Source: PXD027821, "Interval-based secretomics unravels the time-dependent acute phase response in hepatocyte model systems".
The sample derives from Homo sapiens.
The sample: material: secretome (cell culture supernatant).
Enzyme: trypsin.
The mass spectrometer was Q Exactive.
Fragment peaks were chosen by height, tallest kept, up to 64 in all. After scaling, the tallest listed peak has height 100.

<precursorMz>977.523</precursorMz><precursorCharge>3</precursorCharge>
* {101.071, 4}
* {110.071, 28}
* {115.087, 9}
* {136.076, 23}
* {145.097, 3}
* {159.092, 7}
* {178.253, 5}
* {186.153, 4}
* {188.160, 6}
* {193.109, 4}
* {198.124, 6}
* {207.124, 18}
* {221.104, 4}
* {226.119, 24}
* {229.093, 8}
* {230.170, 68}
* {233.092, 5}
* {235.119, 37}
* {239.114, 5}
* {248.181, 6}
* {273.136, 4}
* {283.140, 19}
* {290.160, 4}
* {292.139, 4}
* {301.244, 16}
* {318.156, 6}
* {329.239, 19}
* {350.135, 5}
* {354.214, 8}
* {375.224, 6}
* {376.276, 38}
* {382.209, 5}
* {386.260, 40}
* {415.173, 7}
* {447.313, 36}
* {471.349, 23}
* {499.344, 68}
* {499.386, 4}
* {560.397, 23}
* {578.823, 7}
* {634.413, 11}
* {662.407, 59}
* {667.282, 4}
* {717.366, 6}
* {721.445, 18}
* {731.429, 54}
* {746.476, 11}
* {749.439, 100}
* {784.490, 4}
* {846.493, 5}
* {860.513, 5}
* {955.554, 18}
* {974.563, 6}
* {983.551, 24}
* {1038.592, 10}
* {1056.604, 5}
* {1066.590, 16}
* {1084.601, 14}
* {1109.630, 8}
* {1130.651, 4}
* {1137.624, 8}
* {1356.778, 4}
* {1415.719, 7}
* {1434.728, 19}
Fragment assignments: 376.276 y1; 447.313 y2; 560.397 y3; 746.476 y4; 860.513 y5; 974.563 y6; 1130.651 y8; 329.239 b1; 386.260 b2; 499.344 b3; 662.407 b4; 749.439 b5; 846.493 b6; 983.551 b7; 1084.601 b8; 717.366 b11++; 1056.604 y7-NH3; 731.429 b5-H2O; 1066.590 b8-H2O; 1137.624 b9-H2O; 1415.719 b11-H2O; 301.244 a1; 471.349 a3; 634.413 a4; 721.445 a5; 955.554 a7; 198.124 int. PQ-CO; 207.124 int. PH-CO; 221.104 int. HT-H2O; 226.119 int. PQ; 229.093 int. NN; 235.119 int. PH; 239.114 int. HT; 283.140 int. PQG; 350.135 int. AYD; 382.209 int. PQGV; 415.173 int. NNW; 101.071 Imm-Q; 110.071 Imm-H; 136.076 Imm-Y; 159.092 Imm-W; 230.170 intact tag
Best match: (tmt)-VGIYSPHTAYDAAPQGVNNWLAK(tmt)
Match confidence: confident
PTMs: a TMT 6/10/11-plex tag on the N-terminus and a TMT 6/10/11-plex tag on K23; Formula: C129[13C]8H206N32[15N]2O37; Species: Homo sapiens; Neutral mass: 2929.547 Da; Order not shown by the fragments: A9-D11, A12-Q15, G16-V17